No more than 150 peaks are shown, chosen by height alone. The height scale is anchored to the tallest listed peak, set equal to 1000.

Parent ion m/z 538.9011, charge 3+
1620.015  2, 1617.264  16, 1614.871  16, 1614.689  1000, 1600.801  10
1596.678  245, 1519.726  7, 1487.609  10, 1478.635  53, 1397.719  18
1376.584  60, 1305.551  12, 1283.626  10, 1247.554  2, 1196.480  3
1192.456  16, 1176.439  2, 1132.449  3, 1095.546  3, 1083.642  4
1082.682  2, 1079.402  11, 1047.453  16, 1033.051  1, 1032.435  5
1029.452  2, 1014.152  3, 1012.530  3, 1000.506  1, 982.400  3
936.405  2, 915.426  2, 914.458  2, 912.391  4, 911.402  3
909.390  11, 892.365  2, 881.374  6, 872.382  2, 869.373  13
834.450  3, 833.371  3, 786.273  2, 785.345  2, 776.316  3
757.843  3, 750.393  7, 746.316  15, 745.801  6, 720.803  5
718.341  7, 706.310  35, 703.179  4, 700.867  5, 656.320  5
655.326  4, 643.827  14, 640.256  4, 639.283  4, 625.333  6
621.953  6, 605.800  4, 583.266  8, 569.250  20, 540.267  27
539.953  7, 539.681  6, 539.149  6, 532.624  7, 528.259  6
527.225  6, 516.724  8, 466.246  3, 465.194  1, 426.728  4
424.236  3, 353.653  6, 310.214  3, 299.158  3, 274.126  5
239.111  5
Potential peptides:
1. HTAIC(+57.02)YYHC(+57.02)SFR, probability 90%
Mods: carbamidomethylation on C5 and carbamidomethylation on C9; Calculated monoisotopic mass: 1613.6868 Da; Precursor mass error: -3.3 ppm; Share of listed intensity explained: 64%; Backbone bonds with an ion: 8 of 11; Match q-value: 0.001; Protein match: WD repeat-containing protein 72 (Wdr72, D3YYM4); Taxon: Mus musculus; Residues the ladder does not order: H1-T2, C9-F11
Ions assigned: b2 239.111, y5++ 353.653, y7++ 516.724, y4 569.250, b5 583.266, y5 706.310, b11++ 720.803, y6 869.373, b7 909.390, y7 1032.435, y8 1192.456, y9 1305.551, y10 1376.584, p 1614.689

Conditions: Taxon: Mus musculus. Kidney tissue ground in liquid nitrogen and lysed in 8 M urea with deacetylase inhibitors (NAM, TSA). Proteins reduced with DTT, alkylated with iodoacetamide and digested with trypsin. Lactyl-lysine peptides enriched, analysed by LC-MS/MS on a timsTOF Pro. Experimental condition: material: kidney. The peptides come from proteins digested with trypsin. Analysis was carried out on timsTOF Pro. Fragment m/z values are singly charged equivalents where a charge could be assigned, and as recorded otherwise.